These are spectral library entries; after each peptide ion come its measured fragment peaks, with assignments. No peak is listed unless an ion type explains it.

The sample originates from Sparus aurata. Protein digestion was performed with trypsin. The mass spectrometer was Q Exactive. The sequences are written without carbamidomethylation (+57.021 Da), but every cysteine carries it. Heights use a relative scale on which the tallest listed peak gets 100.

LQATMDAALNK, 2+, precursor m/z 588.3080
84.044 6 Imm-Q-17
84.081 10 Imm-K-17
86.096 100 Imm-L/I
101.071 7 Imm-Q
104.053 4 Imm-M
129.102 20 y1-18
130.086 6 y1-17
147.112 13 y1
225.122 15 b2-17
242.148 34 b2
244.127 4 y2-17
258.107 5 DAA internal
261.154 12 y2
313.185 7 b3
374.238 8 y3
397.205 4 b4-17
445.274 6 y4
516.311 7 y5
522.757 6 y10-18^2
631.337 9 y6
762.375 6 y7
863.423 12 y8
934.459 25 y9
Certainty: very high